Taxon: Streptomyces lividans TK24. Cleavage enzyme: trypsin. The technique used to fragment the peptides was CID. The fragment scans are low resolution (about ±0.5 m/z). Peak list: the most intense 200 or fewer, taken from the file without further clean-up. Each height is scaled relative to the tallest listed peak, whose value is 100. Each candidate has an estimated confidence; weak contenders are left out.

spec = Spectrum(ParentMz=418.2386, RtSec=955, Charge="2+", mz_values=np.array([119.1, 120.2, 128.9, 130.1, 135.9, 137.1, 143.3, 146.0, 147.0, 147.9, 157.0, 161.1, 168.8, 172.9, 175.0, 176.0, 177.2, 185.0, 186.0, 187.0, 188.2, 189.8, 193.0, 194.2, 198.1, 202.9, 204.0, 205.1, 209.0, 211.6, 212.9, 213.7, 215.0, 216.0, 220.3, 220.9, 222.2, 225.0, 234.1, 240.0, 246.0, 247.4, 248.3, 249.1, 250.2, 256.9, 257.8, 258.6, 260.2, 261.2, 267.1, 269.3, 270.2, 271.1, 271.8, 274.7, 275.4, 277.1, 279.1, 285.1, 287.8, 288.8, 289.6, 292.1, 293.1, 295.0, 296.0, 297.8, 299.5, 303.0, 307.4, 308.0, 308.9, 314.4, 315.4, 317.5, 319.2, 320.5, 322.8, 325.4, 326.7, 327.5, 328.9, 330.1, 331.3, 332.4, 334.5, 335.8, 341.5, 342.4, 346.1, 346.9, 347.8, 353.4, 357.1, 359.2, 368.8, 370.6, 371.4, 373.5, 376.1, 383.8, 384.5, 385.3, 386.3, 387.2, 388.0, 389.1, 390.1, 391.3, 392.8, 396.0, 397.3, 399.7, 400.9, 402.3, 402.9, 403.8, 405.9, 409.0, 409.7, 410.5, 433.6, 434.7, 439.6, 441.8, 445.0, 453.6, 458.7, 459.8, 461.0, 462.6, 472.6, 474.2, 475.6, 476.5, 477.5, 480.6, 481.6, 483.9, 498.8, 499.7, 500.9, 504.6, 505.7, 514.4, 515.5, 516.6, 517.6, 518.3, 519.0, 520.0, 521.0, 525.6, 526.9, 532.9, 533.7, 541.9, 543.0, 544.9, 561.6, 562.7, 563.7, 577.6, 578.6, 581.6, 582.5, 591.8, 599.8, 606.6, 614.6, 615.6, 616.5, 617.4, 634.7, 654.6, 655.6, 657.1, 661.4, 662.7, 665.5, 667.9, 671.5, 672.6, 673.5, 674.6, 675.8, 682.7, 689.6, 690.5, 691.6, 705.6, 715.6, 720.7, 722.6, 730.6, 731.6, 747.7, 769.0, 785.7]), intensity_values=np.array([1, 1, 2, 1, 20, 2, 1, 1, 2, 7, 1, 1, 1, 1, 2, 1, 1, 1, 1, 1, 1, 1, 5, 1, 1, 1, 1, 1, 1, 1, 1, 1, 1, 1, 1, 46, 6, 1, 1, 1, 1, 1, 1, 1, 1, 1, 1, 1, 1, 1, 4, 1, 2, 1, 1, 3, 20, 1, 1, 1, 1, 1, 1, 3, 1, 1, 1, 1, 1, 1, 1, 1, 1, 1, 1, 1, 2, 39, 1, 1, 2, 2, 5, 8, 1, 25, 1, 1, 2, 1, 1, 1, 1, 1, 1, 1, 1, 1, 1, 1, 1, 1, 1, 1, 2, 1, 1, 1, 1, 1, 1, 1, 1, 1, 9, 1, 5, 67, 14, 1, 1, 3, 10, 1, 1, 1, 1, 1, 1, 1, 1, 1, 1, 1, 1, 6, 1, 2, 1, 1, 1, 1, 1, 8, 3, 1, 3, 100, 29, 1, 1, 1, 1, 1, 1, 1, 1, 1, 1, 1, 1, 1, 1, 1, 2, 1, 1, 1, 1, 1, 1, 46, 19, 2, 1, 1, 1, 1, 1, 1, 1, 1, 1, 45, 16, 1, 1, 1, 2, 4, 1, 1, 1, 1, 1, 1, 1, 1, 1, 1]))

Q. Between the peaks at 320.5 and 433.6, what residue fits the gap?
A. Observed 113.1, residue mass 113.1, matched to leucine or isoleucine (L/I).

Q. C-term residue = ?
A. Lysine, written K.

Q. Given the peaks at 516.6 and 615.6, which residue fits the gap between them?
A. For a gap of 99.0, the match is valine (V), with residue mass 99.1.

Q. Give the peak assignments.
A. 275.4 [y2]; 320.5 [b3]; 332.4 [y3]; 433.6 [b4]; 434.7 [b4+i]; 476.5 [a5]; 504.6 [b5]; 505.7 [b5+i]; 516.6 [y5]; 517.6 [y5+i]; 615.6 [y6]; 616.5 [y6+i]; 672.6 [y7]; 673.5 [y7+i]

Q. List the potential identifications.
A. YGVLAGQK (99%)